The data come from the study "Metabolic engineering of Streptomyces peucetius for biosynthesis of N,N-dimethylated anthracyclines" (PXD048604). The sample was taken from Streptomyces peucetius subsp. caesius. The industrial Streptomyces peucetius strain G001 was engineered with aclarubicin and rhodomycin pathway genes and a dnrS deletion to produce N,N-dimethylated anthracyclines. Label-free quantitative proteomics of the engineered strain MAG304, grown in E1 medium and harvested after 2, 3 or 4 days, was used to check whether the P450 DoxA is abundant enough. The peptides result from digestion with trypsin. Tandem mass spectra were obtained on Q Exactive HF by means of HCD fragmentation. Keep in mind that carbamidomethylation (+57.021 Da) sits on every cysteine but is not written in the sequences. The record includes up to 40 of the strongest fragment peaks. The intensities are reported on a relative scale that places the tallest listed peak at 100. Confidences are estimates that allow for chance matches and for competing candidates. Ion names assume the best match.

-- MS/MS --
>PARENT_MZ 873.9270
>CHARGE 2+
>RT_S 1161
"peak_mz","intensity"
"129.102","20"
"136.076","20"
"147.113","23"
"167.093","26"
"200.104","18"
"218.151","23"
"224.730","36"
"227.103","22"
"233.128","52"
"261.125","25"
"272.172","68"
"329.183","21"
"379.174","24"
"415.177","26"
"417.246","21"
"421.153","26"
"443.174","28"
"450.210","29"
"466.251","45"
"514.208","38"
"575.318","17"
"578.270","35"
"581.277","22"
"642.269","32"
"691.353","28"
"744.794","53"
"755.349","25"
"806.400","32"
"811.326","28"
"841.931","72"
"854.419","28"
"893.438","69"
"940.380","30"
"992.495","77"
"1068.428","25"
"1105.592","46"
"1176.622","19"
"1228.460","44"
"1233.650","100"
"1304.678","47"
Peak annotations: 129.102 -> y1-18, 147.113 -> y1, 200.104 -> internal AQ, 218.151 -> y2, 329.183 -> y3-17, 379.174 -> b4-64, 415.177 -> a4, 417.246 -> y4, 443.174 -> b4, 450.210 -> b5-64, 514.208 -> b5, 575.318 -> y6, 578.270 -> b7-64, 642.269 -> b7, 691.353 -> b8-64, 755.349 -> b8, 806.400 -> y9, 841.931 -> parent-64^2+, 854.419 -> b9, 893.438 -> y10, 992.495 -> y11, 1105.592 -> y12, 1176.622 -> y13, 1233.650 -> y14, 1304.678 -> y15
Best candidate: TM(+15.99)GHAGAIVSGSSGTAQAK
Probability: 99%
Modifications: oxidation on M2
Share of listed intensity explained: 63%
Bonds covered: 11 of 18
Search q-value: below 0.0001
Observed mass: 1745.839 Da
Order taken from the database: T1-H4, G11-S13, G14-T15, A16-Q17